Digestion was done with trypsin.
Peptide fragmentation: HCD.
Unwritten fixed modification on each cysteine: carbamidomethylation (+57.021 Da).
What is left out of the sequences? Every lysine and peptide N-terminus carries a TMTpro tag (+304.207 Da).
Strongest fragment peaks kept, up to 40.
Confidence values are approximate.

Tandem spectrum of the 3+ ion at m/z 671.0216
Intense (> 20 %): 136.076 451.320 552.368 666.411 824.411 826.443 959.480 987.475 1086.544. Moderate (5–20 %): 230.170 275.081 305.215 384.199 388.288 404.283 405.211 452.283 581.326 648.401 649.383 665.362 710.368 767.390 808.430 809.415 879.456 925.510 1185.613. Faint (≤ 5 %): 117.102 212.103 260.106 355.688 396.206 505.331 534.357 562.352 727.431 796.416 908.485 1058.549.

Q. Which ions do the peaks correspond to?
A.
| m/z | ion |
|---|---|
| 451.32 | y1 +K |
| 552.37 | y2 +T |
| 666.41 | y3 +N |
| 826.44 | y4 +C |
| 925.51 | y5 +V |
| 452.28 | b1 +F |
| 581.33 | b2 +E |
| 710.37 | b3 +E |
| 767.39 | b4 +G |
| 824.41 | b5 +G |
| 987.48 | b6 +Y |
| 1086.54 | b7 +V |
| 1185.61 | b8 +V |
| 534.36 | y2-H2O |
| 648.40 | y3-H2O |
| 649.38 | y3-NH3 |
| 808.43 | y4-H2O |
| 809.42 | y4-NH3 |
| 405.21 | y4-NH3^2 |
| 908.49 | y5-NH3 |
| 796.42 | a5 |
| 959.48 | a6 |
| 1058.55 | a7 |
| 260.11 | int. VC |
| 275.08 | int. CN |
| 136.08 | imm Y |
| 305.22 | tag ion |

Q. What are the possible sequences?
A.
1. FEEGGYVVCNTK	confident, 99%